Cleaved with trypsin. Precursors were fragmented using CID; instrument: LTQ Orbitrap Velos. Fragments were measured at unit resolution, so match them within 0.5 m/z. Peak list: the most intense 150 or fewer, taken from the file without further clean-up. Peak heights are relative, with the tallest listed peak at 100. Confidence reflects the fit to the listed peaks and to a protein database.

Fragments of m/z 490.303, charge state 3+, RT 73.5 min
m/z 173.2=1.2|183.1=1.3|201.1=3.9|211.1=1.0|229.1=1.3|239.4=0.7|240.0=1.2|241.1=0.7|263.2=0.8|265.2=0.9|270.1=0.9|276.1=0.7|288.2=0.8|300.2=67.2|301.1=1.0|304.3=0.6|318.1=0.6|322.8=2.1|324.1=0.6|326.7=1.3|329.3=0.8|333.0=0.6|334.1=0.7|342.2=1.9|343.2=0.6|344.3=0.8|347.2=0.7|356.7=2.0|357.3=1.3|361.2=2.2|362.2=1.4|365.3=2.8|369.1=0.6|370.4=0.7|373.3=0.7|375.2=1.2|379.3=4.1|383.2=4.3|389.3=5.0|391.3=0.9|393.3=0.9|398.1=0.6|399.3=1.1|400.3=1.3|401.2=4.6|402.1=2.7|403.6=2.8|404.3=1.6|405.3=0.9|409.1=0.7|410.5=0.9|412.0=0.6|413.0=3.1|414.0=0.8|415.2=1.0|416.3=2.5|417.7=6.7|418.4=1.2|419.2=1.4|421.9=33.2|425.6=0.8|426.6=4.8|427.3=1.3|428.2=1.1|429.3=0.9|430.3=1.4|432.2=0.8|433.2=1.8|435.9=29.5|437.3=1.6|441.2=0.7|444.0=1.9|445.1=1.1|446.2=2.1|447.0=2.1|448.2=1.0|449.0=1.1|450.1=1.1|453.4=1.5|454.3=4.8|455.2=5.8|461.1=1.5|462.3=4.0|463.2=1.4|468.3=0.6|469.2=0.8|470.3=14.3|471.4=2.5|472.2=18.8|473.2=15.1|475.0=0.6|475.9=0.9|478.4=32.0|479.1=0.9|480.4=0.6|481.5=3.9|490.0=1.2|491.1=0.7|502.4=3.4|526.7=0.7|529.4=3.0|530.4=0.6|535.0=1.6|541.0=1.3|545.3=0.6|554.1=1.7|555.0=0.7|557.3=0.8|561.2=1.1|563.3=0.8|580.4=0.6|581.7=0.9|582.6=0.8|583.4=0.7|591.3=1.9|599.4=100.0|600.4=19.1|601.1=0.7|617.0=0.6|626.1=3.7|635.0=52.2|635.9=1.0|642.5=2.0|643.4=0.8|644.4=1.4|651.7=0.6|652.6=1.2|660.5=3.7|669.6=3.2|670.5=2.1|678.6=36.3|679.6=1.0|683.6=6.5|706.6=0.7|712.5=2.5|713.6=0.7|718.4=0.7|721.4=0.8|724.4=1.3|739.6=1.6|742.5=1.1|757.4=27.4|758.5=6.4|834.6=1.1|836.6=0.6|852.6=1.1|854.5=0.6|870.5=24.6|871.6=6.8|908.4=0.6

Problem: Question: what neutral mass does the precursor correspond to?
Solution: Computed: 1467.887 Da. Method: (m/z − 1.00728) × 3.

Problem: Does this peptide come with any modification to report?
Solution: No, nothing to report.

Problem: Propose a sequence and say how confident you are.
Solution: ISSIKDLLPLLEK, secure

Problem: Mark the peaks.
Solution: 389.3 (y3), 502.4 (y4), 599.4 (y5), 300.2 (y5++), 712.5 (y6), 635.0 (y11++), 678.6 (y12++), 201.1 (b2), 401.2 (b4), 529.4 (b5), 322.8 (b6++), 757.4 (b7), 379.3 (b7++), 870.5 (b8), 435.9 (b8++), 383.2 (b4-H2O), 530.4 (b5 isotope), 600.4 (y5 isotope), 713.6 (y6 isotope), 758.5 (b7 isotope), 871.6 (b8 isotope)

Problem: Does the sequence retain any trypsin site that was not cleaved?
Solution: Yes; the enzyme missed 1, after K5.

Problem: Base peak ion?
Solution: For m/z 599.4, the assignment is y5: the last 5 residues (PLLEK), charge 1+.

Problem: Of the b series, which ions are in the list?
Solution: b2, b4, b5, b6, b7 and b8.

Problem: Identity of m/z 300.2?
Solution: m/z 300.2 is identified as y5++, representing the last 5 residues (PLLEK), charge 2+.